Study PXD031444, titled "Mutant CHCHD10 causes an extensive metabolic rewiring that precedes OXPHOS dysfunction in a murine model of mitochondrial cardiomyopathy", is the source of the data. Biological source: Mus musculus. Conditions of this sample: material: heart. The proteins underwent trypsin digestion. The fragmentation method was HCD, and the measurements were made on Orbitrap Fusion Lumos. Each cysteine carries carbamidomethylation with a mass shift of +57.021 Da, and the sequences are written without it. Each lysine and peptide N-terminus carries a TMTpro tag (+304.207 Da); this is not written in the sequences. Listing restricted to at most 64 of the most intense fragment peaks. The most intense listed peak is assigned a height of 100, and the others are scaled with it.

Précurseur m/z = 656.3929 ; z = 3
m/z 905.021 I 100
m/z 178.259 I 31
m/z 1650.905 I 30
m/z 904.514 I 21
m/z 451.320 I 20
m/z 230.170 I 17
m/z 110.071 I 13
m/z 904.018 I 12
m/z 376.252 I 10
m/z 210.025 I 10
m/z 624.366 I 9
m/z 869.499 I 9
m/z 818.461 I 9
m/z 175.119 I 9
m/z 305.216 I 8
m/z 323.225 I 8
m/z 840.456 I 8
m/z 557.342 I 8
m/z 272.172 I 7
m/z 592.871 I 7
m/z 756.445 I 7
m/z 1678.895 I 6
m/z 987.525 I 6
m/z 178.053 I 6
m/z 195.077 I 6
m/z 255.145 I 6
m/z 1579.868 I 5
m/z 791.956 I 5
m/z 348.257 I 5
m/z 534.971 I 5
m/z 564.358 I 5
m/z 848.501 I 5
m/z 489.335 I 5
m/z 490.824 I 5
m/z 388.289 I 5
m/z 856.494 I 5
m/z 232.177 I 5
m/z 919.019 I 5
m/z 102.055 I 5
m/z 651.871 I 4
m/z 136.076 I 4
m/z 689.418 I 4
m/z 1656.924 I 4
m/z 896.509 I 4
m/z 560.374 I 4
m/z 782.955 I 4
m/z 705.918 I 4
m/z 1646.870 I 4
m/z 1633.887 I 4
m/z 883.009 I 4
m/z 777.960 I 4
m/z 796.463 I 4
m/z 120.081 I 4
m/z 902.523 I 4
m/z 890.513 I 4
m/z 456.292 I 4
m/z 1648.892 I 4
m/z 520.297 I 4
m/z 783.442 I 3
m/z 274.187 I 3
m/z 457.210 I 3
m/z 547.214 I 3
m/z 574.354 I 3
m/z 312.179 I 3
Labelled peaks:
  175.119 y1+ +R
  272.172 y2+ +P
  456.292 y4+ +AI
  557.342 y5+ +T
  783.442 y7+ +PE
  840.456 y8+ +G
  987.525 y9+ +F
  796.463 y12++ +ATK
  376.252 b1+ +A
  490.824 b4++ +ATK
  564.358 b5++ +F
  592.871 b6++ +G
  705.918 b8++ +PE
  756.445 b9++ +T
  791.956 b10++ +A
  848.501 b11++ +I
  255.145 y2-NH3+
  782.955 b10-H2O++
  348.257 a1+
  102.055 E immonium
  120.081 F immonium
  305.216 cleaved tag
Putative IDs:
1. AATKFGPETAIPR [0.99]
Molecular formula: C77[13C]14H149N19[15N]4O24; Calculated monoisotopic mass: 1966.1497 Da; Bond coverage: 9 of 12; From protein: Coenzyme Q-binding protein COQ10 homolog B, mitochondrial (Coq10a, E9Q3H6); Residues: 237-249; Organism: Mus musculus; Neutral mass: 1966.157 Da; Stretches of unproven order: A2-K4, P7-E8